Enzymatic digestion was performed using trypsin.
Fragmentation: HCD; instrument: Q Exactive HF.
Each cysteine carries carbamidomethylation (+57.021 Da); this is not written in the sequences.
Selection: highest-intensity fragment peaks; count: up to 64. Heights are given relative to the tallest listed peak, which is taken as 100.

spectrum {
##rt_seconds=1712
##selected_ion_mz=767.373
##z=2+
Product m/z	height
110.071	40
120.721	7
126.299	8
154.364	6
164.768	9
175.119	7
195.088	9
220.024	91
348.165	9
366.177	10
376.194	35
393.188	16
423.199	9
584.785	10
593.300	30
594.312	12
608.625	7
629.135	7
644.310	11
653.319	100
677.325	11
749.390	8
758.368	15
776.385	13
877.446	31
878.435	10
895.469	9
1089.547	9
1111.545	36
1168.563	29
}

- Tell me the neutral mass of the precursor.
  A neutral mass of 1532.731 Da follows from (m/z − 1.00728) × 2.

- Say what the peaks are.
  y1+ +R (175.119); y3+ +SN (376.194); y6+ +SVD (677.325); y7+ +V (776.385); y8+ +T (877.446); y10+ +PH (1111.545); y11+ +G (1168.563); y11++ (584.785); y12++ +H (653.319); b3+ +LDH (366.177); b4+ +G (423.199); b7+ +PHT (758.368); y12-H2O++ (644.310); b3-H2O+ (348.165); internal HG (195.088); internal GPHT (393.188); immonium H (110.071)

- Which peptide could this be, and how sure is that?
  LDHGPHTVSVDSNR (prob. 99%)

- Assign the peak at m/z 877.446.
  That peak, m/z 877.446, is y8+: the last 8 residues (TVSVDSNR), charge 1+.